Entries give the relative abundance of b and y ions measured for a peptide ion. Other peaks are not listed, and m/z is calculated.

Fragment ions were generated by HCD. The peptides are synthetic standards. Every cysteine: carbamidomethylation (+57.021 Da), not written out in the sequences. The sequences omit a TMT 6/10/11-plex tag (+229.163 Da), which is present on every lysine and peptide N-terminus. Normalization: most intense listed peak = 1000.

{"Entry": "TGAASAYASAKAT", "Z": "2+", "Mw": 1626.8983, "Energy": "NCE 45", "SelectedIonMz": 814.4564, "mz": [459.276, 617.346, 688.383, 530.314, 388.239, 331.218, 851.446, 922.483, 548.361, 1009.515, 619.398, 706.430, 777.467, 389.237, 940.530, 1011.567, 1080.552, 1098.599], "abundance": [1000, 880, 710, 690, 650, 490, 400, 250, 170, 170, 130, 130, 110, 50, 50, 40, 40, 30], "label": ["b3", "b5", "b6", "b4", "b2", "b1", "b7", "b8", "y3", "b9", "y4", "y5", "y6", "y6(2+)", "y7", "y8", "b10", "y9"]}

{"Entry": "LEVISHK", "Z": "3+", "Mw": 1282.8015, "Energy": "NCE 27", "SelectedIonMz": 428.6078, "mz": [571.365, 257.171, 376.276, 300.687, 600.367, 513.335, 472.297, 684.449, 771.481, 343.254, 357.229, 406.763, 454.774, 471.285, 713.451], "abundance": [1000, 870, 780, 760, 540, 460, 410, 390, 330, 110, 110, 110, 90, 30, 30], "label": ["b3", "y2(2+)", "y1", "y3(2+)", "y3", "y2", "b2", "b4", "b5", "b1", "y4(2+)", "y5(2+)", "b6(2+)", "y6(2+)", "y4"]}

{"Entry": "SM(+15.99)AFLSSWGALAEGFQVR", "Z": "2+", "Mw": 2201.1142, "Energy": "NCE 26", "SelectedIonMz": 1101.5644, "mz": [1407.702, 1047.558, 606.336, 795.427, 1320.670, 175.119, 682.343, 1233.637, 1520.786, 806.416, 919.500, 535.275, 735.378, 882.459, 317.202, 1667.854, 1738.891, 1396.713, 1596.793, 969.491, 990.537, 1283.629, 1155.571, 464.238, 1212.592, 1467.750, 402.246, 274.187, 549.314], "abundance": [1000, 880, 860, 560, 560, 520, 450, 440, 430, 410, 360, 300, 290, 290, 280, 280, 270, 240, 240, 210, 210, 210, 190, 170, 140, 140, 120, 100, 80], "label": ["y13", "y10", "y5", "b5", "y12", "y1", "b4", "y11", "y14", "y7", "y8", "b3", "y6", "b6", "b1", "y15", "y16", "b11", "b13", "b7", "y9", "b10", "b8", "b2", "b9", "b12", "y3", "y2", "y4"]}